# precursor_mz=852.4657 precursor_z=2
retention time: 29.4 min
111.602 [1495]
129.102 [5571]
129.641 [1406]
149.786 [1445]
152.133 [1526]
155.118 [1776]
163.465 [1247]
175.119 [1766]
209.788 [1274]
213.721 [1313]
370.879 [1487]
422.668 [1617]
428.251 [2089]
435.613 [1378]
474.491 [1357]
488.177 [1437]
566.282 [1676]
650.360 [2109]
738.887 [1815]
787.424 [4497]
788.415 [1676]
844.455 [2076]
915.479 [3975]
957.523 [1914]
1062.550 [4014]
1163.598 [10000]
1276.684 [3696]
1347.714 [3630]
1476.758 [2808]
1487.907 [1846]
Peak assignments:
mz,ion
175.119,y1
428.251,b4
650.360,y5
738.887,y12++
787.424,y6
788.415,y13++
915.479,y7
1062.550,y8
1163.598,y9
1276.684,y10
1347.714,y11
1476.758,y12
Suggested sequence: KVEALTFQHNFLTR (confident, 99%)
Modifications: none; Chemical formula: C78H122N22O21; Precursor mass error: +0.8 ppm; Explained intensity: 57%; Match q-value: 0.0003; Neutral mass: 1702.917 Da

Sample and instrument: Protease used: trypsin. Which instrument? Q Exactive.